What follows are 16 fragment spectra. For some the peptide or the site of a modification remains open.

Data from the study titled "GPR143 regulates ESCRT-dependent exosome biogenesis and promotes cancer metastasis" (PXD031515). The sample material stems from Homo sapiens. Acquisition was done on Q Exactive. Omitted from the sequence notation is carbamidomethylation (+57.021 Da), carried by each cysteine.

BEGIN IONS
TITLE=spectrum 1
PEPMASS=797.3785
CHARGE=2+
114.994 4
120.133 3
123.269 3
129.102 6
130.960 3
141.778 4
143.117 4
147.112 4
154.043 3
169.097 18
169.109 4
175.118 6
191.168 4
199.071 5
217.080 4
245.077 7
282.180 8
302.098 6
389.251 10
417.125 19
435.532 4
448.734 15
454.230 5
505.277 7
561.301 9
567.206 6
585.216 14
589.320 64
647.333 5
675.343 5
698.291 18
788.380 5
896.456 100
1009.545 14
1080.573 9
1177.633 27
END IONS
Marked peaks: nothing assigned
Possible sequences: unknown

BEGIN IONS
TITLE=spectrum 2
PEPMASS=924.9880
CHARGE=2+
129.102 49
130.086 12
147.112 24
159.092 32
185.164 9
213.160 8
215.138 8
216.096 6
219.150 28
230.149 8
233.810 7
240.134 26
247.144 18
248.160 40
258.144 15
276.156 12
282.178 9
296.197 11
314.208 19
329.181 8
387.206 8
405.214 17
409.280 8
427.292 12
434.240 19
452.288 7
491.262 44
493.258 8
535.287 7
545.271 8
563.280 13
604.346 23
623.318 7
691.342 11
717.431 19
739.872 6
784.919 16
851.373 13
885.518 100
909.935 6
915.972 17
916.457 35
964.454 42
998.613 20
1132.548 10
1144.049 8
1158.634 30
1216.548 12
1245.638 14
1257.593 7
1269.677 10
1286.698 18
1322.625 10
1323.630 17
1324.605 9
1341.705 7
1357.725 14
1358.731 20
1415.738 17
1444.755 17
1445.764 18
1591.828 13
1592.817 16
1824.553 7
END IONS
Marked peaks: 147.11 y(1); 248.16 y(2); 434.24 y(3); 491.26 y(4); 604.35 y(5); 717.43 y(6); 885.52 y(8); 998.61 y(9); 1158.63 y(10); 1286.70 y(11); 1357.73 y(12); 1444.76 y(13); 1591.83 y(14); 258.14 b(2); 405.21 b(3); 563.28 b(5); 691.34 b(6); 851.37 b(7); 964.45 b(8); 1132.55 b(10); 1245.64 b(11); 623.32 b(11)(2+); 1415.74 b(13); 129.10 y(1)-H2O; 130.09 y(1)-NH3; 1269.68 y(11)-NH3; 240.13 b(2)-H2O; 387.21 b(3)-H2O; 545.27 b(5)-H2O; 230.15 a(2); 535.29 a(5); 915.97 precursor-H2O(2+); 282.18 int. IPA; 452.29 int. PALLG; 159.09 imm. W; 1358.73 y(12) isotope; 1445.76 y(13) isotope; 1592.82 y(14) isotope
Possible sequences: {"KEFSAQCIPALLGWTK": 0.99}
PTMs: only the fixed ones
Formula: C85H133N21O23S
Precursor mass error: +0.6 ppm

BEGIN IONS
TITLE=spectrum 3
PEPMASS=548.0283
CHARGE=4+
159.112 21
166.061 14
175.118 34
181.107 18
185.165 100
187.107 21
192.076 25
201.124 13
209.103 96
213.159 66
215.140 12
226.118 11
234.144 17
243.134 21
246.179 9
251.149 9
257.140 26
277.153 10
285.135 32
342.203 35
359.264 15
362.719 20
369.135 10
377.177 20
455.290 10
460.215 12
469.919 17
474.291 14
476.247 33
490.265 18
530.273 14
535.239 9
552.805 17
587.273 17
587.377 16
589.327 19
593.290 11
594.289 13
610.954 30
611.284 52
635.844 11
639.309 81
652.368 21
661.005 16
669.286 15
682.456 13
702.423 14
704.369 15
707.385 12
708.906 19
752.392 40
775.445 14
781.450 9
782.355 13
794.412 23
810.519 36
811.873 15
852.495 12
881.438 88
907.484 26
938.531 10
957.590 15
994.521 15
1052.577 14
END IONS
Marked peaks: 246.18 y(2); 359.26 y(3); 474.29 y(4); 587.38 y(5); 362.72 y(6)(2+); 781.45 y(7); 852.50 y(8); 1052.58 y(10); 635.84 y(12)(2+); 704.37 y(13)(2+); 469.92 y(13)(3+); 661.01 y(19)(3+); 530.27 y(20)(4+); 209.10 b(2); 369.14 b(3); 669.29 b(7); 782.36 b(8); 460.22 b(9)(2+); 610.95 b(18)(3+); 752.39 y(14)-NH3(2+); 181.11 a(2); 342.20 int. IDI; 611.28 b(18)(3+) isotope
Possible sequences: {"AHCGATALHFAAEAGHIDIVK": 0.99}
PTMs: only the fixed ones
Formula: C96H149N29O28S
Precursor mass error: -0.3 ppm

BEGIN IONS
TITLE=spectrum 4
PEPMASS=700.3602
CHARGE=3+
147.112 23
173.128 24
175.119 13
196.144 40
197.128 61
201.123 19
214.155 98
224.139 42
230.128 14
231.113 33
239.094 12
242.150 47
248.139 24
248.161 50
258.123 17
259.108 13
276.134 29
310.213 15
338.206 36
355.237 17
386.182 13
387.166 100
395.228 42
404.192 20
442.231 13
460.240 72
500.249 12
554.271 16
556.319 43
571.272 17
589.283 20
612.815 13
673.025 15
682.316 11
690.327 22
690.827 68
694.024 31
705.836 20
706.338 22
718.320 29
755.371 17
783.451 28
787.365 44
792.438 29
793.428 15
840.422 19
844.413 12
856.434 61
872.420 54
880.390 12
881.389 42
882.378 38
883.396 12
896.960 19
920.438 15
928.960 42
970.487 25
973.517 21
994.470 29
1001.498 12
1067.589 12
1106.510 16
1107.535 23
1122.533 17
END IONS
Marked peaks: nothing assigned
Possible sequences: unassigned

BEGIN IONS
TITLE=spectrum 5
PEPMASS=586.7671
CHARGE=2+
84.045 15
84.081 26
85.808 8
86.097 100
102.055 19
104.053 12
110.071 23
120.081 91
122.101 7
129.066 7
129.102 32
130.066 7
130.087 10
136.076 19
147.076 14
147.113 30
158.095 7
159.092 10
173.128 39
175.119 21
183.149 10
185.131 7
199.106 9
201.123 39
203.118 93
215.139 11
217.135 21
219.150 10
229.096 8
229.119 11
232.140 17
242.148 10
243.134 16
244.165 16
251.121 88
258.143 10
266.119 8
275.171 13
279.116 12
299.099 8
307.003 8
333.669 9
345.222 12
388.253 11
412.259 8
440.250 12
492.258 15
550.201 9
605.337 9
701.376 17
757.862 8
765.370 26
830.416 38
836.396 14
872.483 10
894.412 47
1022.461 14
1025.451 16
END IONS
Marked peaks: 175.12 y(1); 232.14 y(2); 345.22 y(3); 492.26 y(4); 605.34 y(5); 765.37 y(6); 894.41 y(7); 1025.45 y(8); 279.12 b(2); 701.38 y(6)-CH4SO; 830.42 y(7)-CH4SO; 251.12 a(2); 550.20 int. ECLM[+15.9949]; 84.05 imm. E-H2O; 86.10 imm. L/I; 102.06 imm. E; 104.05 imm. M; 120.08 imm. F
Possible sequences: {"FMECLM[+15.9949]IGR": 0.99}
PTMs: oxidation on M6
Formula: C49H81N13O14S3
Precursor mass error: +0.7 ppm

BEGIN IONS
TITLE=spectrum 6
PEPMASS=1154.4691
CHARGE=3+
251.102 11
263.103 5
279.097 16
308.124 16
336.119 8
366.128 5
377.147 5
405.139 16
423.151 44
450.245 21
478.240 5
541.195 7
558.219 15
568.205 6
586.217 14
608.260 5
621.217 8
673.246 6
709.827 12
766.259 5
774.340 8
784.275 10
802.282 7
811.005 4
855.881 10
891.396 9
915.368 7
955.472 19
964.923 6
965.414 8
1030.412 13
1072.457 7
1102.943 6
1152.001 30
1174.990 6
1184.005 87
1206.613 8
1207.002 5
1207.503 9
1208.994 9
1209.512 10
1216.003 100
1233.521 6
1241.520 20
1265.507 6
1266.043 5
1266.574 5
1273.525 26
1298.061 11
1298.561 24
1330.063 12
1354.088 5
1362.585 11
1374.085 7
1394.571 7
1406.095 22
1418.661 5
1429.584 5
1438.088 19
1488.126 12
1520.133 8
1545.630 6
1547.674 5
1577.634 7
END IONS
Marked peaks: 450.25 y(3); 955.47 y(7); 478.24 y(7)(2+); 1418.66 y(11); 709.83 y(11)(2+); 1547.67 y(12); 774.34 y(12)(2+); 855.88 y(13)(2+); 891.40 y(14)(2+); 964.92 y(15)(2+); 1102.94 y(17)(2+); 1216.00 y(19)(2+); 1273.53 y(20)(2+); 1330.06 y(21)(2+); 1394.57 y(22)(2+); 1438.09 y(23)(2+); 308.12 b(3); 423.15 b(4); 586.22 b(5); 673.25 b(6); 802.28 b(7); 915.37 b(8); 1030.41 b(9); 1184.01 y(19)-CH4SO(2+); 1207.00 y(19)-H2O(2+); 1207.50 y(19)-NH3(2+); 1241.52 y(20)-CH4SO(2+); 1298.06 y(21)-CH4SO(2+); 1362.59 y(22)-CH4SO(2+); 1406.10 y(23)-CH4SO(2+); 1429.58 y(23)-NH3(2+); 405.14 b(4)-H2O; 568.21 b(5)-H2O; 784.28 b(7)-H2O; 558.22 a(5); 251.10 int. YS; 279.10 int. YD; 336.12 int. GYD; 366.13 int. DYS; 965.41 y(15)(2+) isotope; 1298.56 y(21)-CH4SO(2+) isotope
Possible sequences: {"SGYDYSELDPEM[+15.9949]EM[+15.9949]AYEGQYDAYRDQFR selected as M+1": 0.99}
PTMs: oxidation on M12 and oxidation on M14
Formula: C149H206N36O56S2

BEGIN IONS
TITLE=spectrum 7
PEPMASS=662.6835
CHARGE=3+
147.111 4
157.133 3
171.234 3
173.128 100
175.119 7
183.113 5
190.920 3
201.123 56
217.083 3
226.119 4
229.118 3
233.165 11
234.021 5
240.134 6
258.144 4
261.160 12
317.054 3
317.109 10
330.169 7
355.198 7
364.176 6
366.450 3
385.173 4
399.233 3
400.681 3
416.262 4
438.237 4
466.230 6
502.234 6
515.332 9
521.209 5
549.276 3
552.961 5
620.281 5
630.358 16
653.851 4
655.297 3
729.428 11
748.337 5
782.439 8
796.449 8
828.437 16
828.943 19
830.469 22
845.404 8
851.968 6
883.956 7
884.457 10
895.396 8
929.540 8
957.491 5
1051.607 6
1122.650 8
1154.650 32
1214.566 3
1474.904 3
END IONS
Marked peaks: 175.12 y(1); 416.26 y(3); 515.33 y(4); 630.36 y(5); 729.43 y(6); 830.47 y(7); 929.54 y(8); 1154.65 y(10); 828.44 y(14)(2+); 201.12 b(2); 330.17 b(3); 399.23 y(3)-NH3; 796.45 y(14)-CH4SO(2+); 883.96 y(15)-H2O(2+); 884.46 y(15)-NH3(2+); 183.11 b(2)-H2O; 173.13 a(2); 226.12 int. PQ; 229.12 int. VE; 240.13 int. EK-H2O; 258.14 int. EK; 355.20 int. PEK; 502.23 int. PEKM[+15.9949]; 828.94 y(14)(2+) isotope
Possible sequences: {"TVEPEKM[+15.9949]PQVTVDVLQR selected as M+1": 0.99}
PTMs: oxidation on M7
Formula: C85H145N23O29S

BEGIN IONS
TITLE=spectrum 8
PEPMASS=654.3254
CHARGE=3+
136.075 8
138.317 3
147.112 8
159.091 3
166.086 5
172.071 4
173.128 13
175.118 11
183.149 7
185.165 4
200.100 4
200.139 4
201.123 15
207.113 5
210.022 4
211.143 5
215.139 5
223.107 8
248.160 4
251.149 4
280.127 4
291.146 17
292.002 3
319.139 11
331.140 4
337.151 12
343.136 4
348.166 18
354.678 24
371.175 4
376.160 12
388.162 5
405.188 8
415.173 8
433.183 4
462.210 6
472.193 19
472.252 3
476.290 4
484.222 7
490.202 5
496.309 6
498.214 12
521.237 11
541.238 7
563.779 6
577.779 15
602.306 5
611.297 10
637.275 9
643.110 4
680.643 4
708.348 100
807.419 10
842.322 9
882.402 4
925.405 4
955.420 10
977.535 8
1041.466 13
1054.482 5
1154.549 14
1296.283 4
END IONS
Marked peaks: nothing assigned
Possible sequences: unassigned

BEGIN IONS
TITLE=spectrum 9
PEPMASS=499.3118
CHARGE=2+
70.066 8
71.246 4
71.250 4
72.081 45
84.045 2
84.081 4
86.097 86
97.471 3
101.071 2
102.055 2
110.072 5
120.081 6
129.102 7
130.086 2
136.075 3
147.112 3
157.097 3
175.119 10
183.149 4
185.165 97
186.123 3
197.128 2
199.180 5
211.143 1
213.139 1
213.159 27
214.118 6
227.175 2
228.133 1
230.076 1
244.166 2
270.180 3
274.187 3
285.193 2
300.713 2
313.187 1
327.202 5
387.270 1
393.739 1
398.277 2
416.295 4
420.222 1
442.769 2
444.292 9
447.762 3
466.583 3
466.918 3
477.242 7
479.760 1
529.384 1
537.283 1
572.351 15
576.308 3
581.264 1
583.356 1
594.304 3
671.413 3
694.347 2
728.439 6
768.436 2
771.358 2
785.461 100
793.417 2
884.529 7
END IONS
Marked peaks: nothing assigned
Possible sequences: none found

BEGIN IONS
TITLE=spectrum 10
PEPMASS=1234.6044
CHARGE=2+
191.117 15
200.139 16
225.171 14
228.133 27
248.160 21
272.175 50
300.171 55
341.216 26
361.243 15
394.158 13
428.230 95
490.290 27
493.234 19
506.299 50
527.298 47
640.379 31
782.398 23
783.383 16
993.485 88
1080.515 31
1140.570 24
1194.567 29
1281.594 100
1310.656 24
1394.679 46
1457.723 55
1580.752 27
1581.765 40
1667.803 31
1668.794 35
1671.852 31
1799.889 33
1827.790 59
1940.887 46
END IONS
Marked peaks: 248.16 y(2); 361.24 y(3); 490.29 y(4); 782.40 y(6); 993.49 y(8); 1080.52 y(9); 1194.57 y(10); 1281.59 y(11); 1394.68 y(12); 1580.75 y(13); 1667.80 y(14); 1827.79 y(15); 1940.89 y(16); 300.17 b(2); 428.23 b(3); 527.30 b(4); 640.38 b(5); 783.38 b(6)-NH3; 1668.79 b(14)-NH3; 272.18 a(2); 200.14 int. QV-CO; 228.13 int. QV; 341.22 int. LQV; 1581.77 y(13) isotope
Possible sequences: {"WLQVLCSWLSNSPNYEEITK selected as M+1": 0.99}
PTMs: only the fixed ones
Formula: C112H167N27O34S

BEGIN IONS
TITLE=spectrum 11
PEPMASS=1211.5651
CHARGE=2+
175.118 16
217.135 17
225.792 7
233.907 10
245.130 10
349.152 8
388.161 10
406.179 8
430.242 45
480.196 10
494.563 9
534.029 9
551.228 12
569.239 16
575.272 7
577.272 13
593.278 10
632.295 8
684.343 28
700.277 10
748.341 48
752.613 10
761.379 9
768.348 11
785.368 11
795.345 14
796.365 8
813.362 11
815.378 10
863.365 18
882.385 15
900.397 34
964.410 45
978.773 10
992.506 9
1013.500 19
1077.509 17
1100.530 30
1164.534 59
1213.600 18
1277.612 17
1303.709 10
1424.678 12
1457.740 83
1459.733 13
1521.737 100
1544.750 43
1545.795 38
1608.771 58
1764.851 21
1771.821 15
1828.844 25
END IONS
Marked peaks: 175.12 y(1); 430.24 y(4); 577.27 y(5); 748.34 y(7); 863.37 y(8); 964.41 y(9); 1077.51 y(10); 1164.53 y(11); 1277.61 y(12); 1424.68 y(13); 1521.74 y(14); 761.38 y(14)(2+); 1608.77 y(15); 1771.82 y(16); 1828.84 y(17); 245.13 b(2); 593.28 b(6); 813.36 b(8); 900.40 b(9); 1457.74 b(14); 684.34 y(7)-CH4SO; 1013.50 y(10)-CH4SO; 1100.53 y(11)-CH4SO; 1544.75 y(15)-CH4SO; 796.37 y(15)-NH3(2+); 1764.85 y(17)-CH4SO; 575.27 b(6)-H2O; 632.30 b(7)-H2O; 795.35 b(8)-H2O; 882.39 b(9)-H2O; 217.14 a(2); 785.37 a(8); 349.15 int. SGGF
Possible sequences: {"MLSGGFGYSPFLSITDGNM[+15.9949]PGTR selected as M+1": 0.99}
PTMs: oxidation on M19
Formula: C106H161N27O34S2

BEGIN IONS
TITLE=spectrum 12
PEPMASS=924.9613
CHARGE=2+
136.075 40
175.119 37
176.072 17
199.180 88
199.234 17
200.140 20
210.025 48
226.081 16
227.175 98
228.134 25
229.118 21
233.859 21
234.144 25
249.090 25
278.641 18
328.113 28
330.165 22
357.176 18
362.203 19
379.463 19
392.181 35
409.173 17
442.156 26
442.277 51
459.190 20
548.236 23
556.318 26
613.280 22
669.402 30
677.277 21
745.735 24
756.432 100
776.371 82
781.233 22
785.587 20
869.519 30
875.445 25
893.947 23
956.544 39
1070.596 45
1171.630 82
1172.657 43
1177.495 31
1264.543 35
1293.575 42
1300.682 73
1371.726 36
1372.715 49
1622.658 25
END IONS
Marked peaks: 175.12 y(1); 442.28 y(4); 556.32 y(5); 669.40 y(6); 756.43 y(7); 869.52 y(8); 956.54 y(9); 1070.60 y(10); 1171.63 y(11); 1300.68 y(12); 1371.73 y(13); 229.12 b(2); 330.17 b(3); 548.24 b(5); 677.28 b(6); 459.19 b(4)-H2O; 613.28 b(6)-CH4SO; 1372.72 y(13) isotope
Possible sequences: {"LDTM[+15.9949]AETNSISLNGPLR selected as M+1": 0.99}
PTMs: oxidation on M4
Formula: C76H130N22O29S

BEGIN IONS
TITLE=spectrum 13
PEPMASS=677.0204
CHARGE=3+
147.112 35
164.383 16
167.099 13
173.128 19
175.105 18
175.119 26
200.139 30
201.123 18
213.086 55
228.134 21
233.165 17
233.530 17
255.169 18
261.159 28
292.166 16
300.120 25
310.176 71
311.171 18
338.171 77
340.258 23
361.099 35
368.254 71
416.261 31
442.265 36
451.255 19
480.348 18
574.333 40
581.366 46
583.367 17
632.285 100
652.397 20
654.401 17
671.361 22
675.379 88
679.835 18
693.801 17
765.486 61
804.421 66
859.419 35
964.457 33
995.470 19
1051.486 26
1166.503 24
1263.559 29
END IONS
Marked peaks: 175.12 y(1); 416.26 y(4); 574.33 y(6); 675.38 y(7); 804.42 y(8); 964.46 y(9); 1051.49 y(10); 1166.50 y(11); 1263.56 y(12); 632.29 y(12)(2+); 442.27 b(4); 652.40 b(6); 765.49 b(7); 261.16 b(5)-H2O(2+); 213.09 int. PD; 300.12 int. PDS
Possible sequences: {"ALKEPLLPDSCETGTGLAR selected as M+1": 0.99}
PTMs: only the fixed ones
Formula: C86H146N24O30S

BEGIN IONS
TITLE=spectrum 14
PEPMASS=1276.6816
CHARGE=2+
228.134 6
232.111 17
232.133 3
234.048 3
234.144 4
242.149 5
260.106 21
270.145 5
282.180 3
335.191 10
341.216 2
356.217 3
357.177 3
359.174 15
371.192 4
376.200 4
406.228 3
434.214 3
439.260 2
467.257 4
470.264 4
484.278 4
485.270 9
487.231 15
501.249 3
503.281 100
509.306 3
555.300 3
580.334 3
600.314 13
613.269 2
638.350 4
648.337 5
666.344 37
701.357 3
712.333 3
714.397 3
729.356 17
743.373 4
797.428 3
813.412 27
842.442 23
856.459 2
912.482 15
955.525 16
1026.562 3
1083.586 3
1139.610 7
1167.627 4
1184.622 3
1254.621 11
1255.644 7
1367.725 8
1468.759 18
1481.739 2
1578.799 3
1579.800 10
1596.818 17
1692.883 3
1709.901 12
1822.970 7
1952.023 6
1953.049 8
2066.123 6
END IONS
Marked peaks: 234.14 y(2); 335.19 y(3); 406.23 y(4); 503.28 y(5); 666.34 y(6); 813.41 y(7); 912.48 y(8); 1139.61 y(10); 1254.62 y(11); 1367.73 y(12); 1468.76 y(13); 1596.82 y(14); 1709.90 y(15); 1822.97 y(16); 1952.02 y(17); 260.11 b(2); 359.17 b(3); 487.23 b(4); 600.31 b(5); 729.36 b(6); 842.44 b(7); 955.53 b(8); 1083.59 b(9); 1184.62 b(10); 485.27 y(5)-H2O; 648.34 y(6)-H2O; 1578.80 y(14)-H2O; 1579.80 y(14)-NH3; 1692.88 y(15)-NH3; 712.33 b(6)-NH3; 232.11 a(2); 701.36 a(6); 228.13 int. VQ; 242.15 int. QL; 270.15 int. PAT; 341.22 int. VQL; 356.22 int. LEL; 357.18 int. PATS; 371.19 int. QLE; 470.26 int. VQLE; 484.28 int. QLEL; 1255.64 y(11) isotope; 1953.05 y(17) isotope
Possible sequences: {"CVVQLELIQTIDNIVFYPATSK selected as M+1": 0.99}
PTMs: only the fixed ones
Formula: C116H187N27O35S

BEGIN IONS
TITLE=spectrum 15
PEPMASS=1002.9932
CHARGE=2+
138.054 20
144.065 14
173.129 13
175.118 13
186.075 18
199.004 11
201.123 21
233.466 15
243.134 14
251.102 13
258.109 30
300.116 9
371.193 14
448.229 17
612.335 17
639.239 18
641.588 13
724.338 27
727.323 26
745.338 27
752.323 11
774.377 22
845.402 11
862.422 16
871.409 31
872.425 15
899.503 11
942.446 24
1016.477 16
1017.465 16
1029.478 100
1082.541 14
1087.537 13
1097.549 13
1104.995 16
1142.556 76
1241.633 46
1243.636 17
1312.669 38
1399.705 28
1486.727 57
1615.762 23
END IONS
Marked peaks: 175.12 y(1); 448.23 y(3); 724.34 y(5); 871.41 y(6); 942.45 y(7); 1029.48 y(8); 1142.56 y(9); 1241.63 y(10); 1312.67 y(11); 1399.71 y(12); 1486.73 y(13); 1615.76 y(14); 862.42 b(9); 258.11 b(3)-H2O; 371.19 b(4)-H2O; 745.34 b(8)-H2O; 173.13 int. SL-CO; 201.12 int. SL; 243.13 int. LE; 872.43 y(6) isotope
Possible sequences: {"TSSLESSAVISAFFECLR selected as M+1": 0.99}
PTMs: only the fixed ones
Formula: C87H138N22O30S

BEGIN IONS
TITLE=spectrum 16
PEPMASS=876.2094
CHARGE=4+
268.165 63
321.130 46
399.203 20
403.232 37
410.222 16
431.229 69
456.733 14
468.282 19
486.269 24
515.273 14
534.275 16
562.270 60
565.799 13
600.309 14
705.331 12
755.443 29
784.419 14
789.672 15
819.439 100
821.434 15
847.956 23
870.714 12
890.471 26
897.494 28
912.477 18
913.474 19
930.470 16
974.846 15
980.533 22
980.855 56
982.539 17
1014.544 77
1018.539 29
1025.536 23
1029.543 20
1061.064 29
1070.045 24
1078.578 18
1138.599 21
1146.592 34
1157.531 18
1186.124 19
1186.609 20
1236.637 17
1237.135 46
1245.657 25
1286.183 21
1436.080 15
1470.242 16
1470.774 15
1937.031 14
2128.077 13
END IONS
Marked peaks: nothing assigned
Possible sequences: unknown